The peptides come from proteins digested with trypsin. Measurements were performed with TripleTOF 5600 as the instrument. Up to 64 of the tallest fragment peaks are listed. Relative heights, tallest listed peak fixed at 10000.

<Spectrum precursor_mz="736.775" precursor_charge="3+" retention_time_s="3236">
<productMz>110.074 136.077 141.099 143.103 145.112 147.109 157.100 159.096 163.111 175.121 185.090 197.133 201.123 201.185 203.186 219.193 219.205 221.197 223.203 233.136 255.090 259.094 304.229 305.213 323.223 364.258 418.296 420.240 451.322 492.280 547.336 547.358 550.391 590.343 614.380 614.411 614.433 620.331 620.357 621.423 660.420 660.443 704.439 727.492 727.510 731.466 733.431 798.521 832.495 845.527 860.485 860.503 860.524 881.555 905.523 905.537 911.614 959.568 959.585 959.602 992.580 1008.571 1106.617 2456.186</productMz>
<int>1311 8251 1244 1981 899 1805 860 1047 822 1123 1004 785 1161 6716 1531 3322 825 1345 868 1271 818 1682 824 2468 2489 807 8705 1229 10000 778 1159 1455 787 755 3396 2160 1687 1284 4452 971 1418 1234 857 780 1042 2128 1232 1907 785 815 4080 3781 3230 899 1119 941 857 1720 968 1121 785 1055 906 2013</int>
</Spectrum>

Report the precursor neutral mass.
By the relation M = (m/z − 1.00728) × 3, M is 2207.303 Da.

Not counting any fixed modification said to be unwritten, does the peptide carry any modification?
Yes: an iTRAQ 8-plex tag on the N-terminus and an iTRAQ 8-plex tag on K15.

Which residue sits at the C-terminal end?
Lysine, i.e. K.

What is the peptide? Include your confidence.
(+304.21)-LPVLALVDSDPYGLK(+304.21)
How sure: confident, 99%
Other possibilities: n/a

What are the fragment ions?
136.077 -> Y immonium, 305.213 -> cleaved tag, 418.296 -> b1, 451.322 -> y1, 614.411 -> b3, 621.423 -> y3, 727.510 -> b4, 881.555 -> y5, 911.614 -> b6